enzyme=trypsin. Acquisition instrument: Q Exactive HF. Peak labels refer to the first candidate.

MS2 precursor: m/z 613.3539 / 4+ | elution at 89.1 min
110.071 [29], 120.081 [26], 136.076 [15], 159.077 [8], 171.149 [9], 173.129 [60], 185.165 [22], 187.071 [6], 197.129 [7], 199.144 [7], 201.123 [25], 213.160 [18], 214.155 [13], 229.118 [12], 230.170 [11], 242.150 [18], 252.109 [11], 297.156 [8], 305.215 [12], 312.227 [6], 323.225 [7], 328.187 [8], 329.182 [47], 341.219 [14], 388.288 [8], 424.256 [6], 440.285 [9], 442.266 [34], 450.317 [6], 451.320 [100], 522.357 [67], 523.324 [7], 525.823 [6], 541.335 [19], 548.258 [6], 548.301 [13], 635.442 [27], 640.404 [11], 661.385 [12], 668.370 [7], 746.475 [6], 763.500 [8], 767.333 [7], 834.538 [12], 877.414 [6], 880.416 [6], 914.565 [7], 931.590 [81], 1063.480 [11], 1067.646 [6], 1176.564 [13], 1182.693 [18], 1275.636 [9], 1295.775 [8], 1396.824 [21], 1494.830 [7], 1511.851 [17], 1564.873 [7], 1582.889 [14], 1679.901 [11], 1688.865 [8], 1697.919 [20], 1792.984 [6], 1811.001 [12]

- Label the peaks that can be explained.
  451.320	y1 +K(tmtpro)
522.357	y2 +A
635.442	y3 +L
763.500	y4 +Q
834.538	y5 +A
931.590	y6 +P
1182.693	y8 +NH
1295.775	y9 +I
1396.824	y10 +T
1511.851	y11 +D
1582.889	y12 +A
1697.919	y13 +D
1811.001	y14 +L
201.123	b2 +SL
329.182	b3 +Q
442.266	b4 +L
541.335	b5 +V
640.404	b6 +V
746.475	y4-NH3
914.565	y6-NH3
1494.830	y11-NH3
1564.873	y12-H2O
1679.901	y13-H2O
1792.984	y14-H2O
424.256	b4-H2O
523.324	b5-H2O
173.129	a2
159.077	internal-DA-CO
171.149	internal-VV-CO
185.165	internal-LV-CO
187.071	internal-DA
199.144	internal-VV
213.160	internal-LV
214.155	internal-LQ-CO
229.118	internal-LD
242.150	internal-LQ
252.109	internal-NH
297.156	internal-PAQ
312.227	internal-LVV
328.187	internal-VLD
341.219	internal-QLV
440.285	internal-QLVV
110.071	immonium H
305.215	whole tag

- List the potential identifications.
  SLQLVVLDADTINHPAQLAK(tmtpro) (99%)

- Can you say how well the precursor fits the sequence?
  That is an error of 0.0 ppm, since the calculated m/z is 613.3539.

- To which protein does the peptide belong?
  Voltage-dependent L-type calcium channel subunit beta-3 (Cacnb3, P54287), residues 263 to 282.

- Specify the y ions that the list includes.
  y1, y2, y3, y4, y5, y6, y8, y9, y10, y11, y12, y13 and y14.